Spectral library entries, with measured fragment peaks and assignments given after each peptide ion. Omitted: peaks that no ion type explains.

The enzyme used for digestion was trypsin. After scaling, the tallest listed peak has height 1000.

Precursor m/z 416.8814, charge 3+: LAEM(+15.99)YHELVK
1. (102.055;289) immonium E
2. (110.071;607) immonium H
3. (136.076;391) immonium Y
4. (147.114;1000) y1
5. (157.131;525) a2
6. (246.180;213) y2
7. (348.121;90) AEM(+15.99) internal
8. (479.261;86) HELV internal
9. (488.311;223) y4
10. (625.371;164) y5
11. (788.432;454) y6
12. (826.378;174) b7-CH4SO
13. (862.377;87) a7
14. (871.468;499) y7-CH4SO
15. (890.376;286) b7
16. (935.464;450) y7
17. (1000.509;139) y8-CH4SO
18. (1046.499;315) y8-H2O
19. (1064.507;103) y8
20. (1071.549;442) y9-CH4SO
21. (1135.546;331) y9
Estimated confidence: 99%

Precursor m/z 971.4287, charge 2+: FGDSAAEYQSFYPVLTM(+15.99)
1. (102.055;64) immonium E
2. (120.081;353) immonium F
3. (136.075;287) immonium Y
4. (166.053;700) y1
5. (249.091;134) y2-H2O
6. (267.101;1000) y2
7. (292.129;59) a3
8. (320.125;67) b3
9. (362.176;143) y3-H2O
10. (531.210;54) b6-H2O
11. (549.228;81) b6
12. (558.295;172) y5-H2O
13. (576.307;494) y5
14. (660.261;76) b7-H2O
15. (678.268;117) b7
16. (739.369;144) y6
17. (841.335;118) b8
18. (1056.414;86) b10
19. (1083.506;87) y9-H2O
20. (1185.480;117) b11-H2O
21. (1203.484;112) b11
22. (1348.544;67) b12-H2O
23. (1366.568;114) b12
Estimated confidence: 99%